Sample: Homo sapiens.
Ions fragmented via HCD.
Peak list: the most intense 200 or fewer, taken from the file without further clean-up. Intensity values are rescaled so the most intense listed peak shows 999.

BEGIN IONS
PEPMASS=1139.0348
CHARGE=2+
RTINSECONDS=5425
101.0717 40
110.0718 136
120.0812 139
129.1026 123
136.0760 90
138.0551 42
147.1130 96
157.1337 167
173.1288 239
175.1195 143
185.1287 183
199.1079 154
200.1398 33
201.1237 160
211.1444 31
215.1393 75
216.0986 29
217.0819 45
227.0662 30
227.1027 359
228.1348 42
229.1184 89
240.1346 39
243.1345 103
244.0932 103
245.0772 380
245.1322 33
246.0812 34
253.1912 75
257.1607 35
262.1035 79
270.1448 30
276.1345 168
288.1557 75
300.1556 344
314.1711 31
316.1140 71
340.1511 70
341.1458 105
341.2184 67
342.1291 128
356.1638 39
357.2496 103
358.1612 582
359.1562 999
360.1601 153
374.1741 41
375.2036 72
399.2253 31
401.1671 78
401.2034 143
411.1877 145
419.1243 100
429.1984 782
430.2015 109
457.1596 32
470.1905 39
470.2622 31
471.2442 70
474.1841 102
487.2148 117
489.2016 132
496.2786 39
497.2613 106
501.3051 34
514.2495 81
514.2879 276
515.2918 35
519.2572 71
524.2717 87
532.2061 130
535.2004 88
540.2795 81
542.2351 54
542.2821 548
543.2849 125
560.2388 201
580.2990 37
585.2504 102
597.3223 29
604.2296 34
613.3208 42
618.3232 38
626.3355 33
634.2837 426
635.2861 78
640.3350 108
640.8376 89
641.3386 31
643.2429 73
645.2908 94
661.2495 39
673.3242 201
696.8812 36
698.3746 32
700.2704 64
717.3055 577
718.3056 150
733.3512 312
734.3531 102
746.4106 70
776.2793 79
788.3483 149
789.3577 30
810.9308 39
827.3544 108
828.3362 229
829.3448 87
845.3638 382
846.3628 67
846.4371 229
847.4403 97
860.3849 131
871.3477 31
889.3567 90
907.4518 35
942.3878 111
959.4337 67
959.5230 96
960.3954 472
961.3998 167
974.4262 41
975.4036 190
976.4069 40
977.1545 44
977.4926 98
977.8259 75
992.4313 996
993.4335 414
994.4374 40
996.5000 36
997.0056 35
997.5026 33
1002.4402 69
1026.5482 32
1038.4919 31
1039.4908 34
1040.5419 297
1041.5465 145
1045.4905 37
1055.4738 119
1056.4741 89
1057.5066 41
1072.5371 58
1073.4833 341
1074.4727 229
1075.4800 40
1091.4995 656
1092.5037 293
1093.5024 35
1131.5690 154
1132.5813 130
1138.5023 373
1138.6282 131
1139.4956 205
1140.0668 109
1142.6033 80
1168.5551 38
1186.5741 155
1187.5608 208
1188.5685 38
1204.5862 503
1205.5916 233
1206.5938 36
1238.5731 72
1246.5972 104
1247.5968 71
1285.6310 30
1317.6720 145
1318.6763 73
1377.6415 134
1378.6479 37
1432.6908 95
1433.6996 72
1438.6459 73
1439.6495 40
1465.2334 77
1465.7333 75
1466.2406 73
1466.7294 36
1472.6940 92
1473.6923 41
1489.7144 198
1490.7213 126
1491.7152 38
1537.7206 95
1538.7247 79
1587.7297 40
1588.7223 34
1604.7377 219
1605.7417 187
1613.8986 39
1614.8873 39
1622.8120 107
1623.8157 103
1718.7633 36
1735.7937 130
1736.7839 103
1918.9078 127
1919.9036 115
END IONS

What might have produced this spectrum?
ALDELMDGDIIVFQKDDPEN, 0.99

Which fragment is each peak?
y3 359.1562, y8 992.4313, b4 429.1984, y9 1091.4995, LDE internal 358.1612, y6 717.3055, b5 542.2821, y10 1204.5862, b9 960.3954, y8 iso1 993.4335, b8 845.3638, y2-NH3 245.0772, PE internal 227.1027, b3 300.1556, b10 1073.4833, y9 iso1 1092.5037, a5 514.2879, y10 iso1 1205.5916, y9-NH3 1074.4727, y7-NH3 828.3362, y14 1604.7377, y10-NH3 1187.5608, b6 673.3242, y13 1489.7144, y8-NH3 975.4036, y14 iso1 1605.7417, b2 185.1287, FQ internal 276.1345, b9 iso1 961.3998, a2 157.1337, LD-CO internal 201.1237, b11 1186.5741, PE-CO internal 199.1079, LMD internal 360.1601, y6 iso1 718.3056, b7 788.3483, b4-H2O 411.1877, y11 1317.6720, a4 401.2034, immonium F 120.0812, DELM internal 489.2016, y15 1735.7937, y3-NH3 342.1291, b17 1918.9078, y13 iso1 1490.7213, b5 iso1 543.2849, b10-H2O 1055.4738, QKDD internal 487.2148, b17 iso1 1919.9036, b9-H2O 942.3878, b4 iso1 430.2015, b8-H2O 827.3544, y3-H2O 341.1458, EL internal 243.1345, y2-H2O 244.0932, y15 iso1 1736.7839, y4 474.1841, MDGD internal 419.1243, b13 1432.6908, y13-NH3 1472.6940, b10-H2O iso1 1056.4741, LD internal 229.1184, b5-H2O 524.2717, y7-NH3 iso1 829.3448, y2 262.1035, DGDI internal 401.1671, EL-CO internal 215.1393, y11 iso1 1318.6763, VFQ internal 375.2036, b13 iso1 1433.6996, FQKD internal 519.2572, LDE-H2O internal 340.1511, LDEL internal 471.2442, b8 iso1 846.3628, y6-NH3 700.2704, y13-NH3 iso1 1473.6923, ELM internal 374.1741, y8-H2O 974.4262, y8-NH3 iso1 976.4069, y9-NH3 iso1 1075.4800, immonium Q 101.0717, y8 iso2 994.4374, y14-NH3 1587.7297, ELM-H2O internal 356.1638, y13 iso2 1491.7152, y10-NH3 iso1 1188.5685, b11-H2O 1168.5551, a10 1045.4905, y15-NH3 1718.7633, y10 iso2 1206.5938, QK internal 257.1607, y9 iso2 1093.5024, a5 iso1 515.2918, y14-NH3 iso1 1588.7223, y2-NH3 iso1 246.0812, LM internal 245.1322, y4-NH3 457.1596, GDII internal 399.2253, b12 1285.6310, b7 iso1 789.3577

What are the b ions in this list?
b2, b3, b4, b5, b6, b7, b8, b9, b10, b11, b12, b13 and b17.